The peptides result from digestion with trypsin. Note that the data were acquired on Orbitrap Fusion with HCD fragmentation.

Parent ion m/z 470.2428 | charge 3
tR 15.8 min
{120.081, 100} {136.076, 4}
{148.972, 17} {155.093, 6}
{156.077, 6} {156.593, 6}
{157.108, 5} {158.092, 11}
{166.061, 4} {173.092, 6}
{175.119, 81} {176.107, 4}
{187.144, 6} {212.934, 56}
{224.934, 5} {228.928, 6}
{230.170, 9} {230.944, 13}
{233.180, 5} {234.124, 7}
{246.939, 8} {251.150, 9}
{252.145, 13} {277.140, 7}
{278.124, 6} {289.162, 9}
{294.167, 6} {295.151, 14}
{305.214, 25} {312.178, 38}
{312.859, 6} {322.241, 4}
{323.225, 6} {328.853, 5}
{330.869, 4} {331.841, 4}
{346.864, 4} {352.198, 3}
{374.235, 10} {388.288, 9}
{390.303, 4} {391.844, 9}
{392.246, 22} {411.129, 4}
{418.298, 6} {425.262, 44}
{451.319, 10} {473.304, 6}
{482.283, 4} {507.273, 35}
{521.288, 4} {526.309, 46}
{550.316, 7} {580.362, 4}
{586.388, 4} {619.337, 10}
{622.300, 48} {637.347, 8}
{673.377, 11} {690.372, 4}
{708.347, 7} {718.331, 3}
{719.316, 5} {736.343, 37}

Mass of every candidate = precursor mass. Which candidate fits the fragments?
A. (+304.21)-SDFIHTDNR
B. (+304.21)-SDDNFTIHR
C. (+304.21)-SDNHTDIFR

B, which is (+304.21)-SDDNFTIHR. How many b and y ions match? 4 for A, 10 for B and 3 for C.

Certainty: confident
Fragment matches: 175.119 y1, 312.178 y2, 156.593 y2++, 425.262 y3, 526.309 y4, 673.377 y5, 392.246 b1, 507.273 b2, 622.300 b3, 736.343 b4, 157.108 y1-H2O, 158.092 y1-NH3, 294.167 y2-H2O, 295.151 y2-NH3, 718.331 b4-H2O, 719.316 b4-NH3, 708.347 a4, 251.150 int(IH), 352.198 int(TIH), 120.081 immonium F, 305.214 intact tag